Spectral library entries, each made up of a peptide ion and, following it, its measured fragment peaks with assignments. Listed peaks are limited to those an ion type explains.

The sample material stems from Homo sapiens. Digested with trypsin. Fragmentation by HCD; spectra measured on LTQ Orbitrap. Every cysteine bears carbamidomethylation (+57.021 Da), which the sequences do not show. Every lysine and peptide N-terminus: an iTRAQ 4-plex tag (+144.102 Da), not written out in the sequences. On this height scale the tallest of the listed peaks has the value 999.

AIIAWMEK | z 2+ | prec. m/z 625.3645
145.109	461	tag ion
159.092	108	immonium W
188.151	177	a1
216.146	362	b1
291.215	999	y1
301.236	74	a2
329.230	257	b2
402.247	252	y2-H2O
414.320	116	a3
420.258	231	y2
442.314	240	b3
513.351	185	b4
551.296	247	y3
737.378	228	y4
808.413	213	y5
Conf.: 0.99

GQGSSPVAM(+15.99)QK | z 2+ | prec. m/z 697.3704
174.139	29	a1
202.133	39	b1
291.216	200	y1
302.196	38	a2
330.191	74	b2
387.212	129	b3
401.264	77	y2-H2O
402.248	160	y2-NH3
419.275	56	y2
446.250	55	a4
456.234	189	b4-H2O
474.245	79	b4
502.312	205	y3-CH4SO
533.281	52	a5
543.265	151	b5-H2O
561.276	74	b5
566.310	46	y3
573.349	156	y4-CH4SO
637.347	66	y4
665.373	999	parent-CH4SO++
688.367	42	parent-H2O++
688.863	72	parent-NH3++
729.403	36	a7
757.398	83	b7
769.470	159	y6-CH4SO
828.434	35	b8
833.467	51	y6
856.501	28	y7-CH4SO
Conf.: 0.99

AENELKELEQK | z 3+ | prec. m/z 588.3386
291.216	907	y1
402.248	999	y2-NH3
419.276	341	y2
459.234	220	b3
487.285	449	b6++
530.309	384	y3-H2O
531.825	230	y6++
548.319	306	y3
551.806	483	b7++
608.347	267	b8++
661.404	346	y4
701.369	227	b5
Conf.: 0.99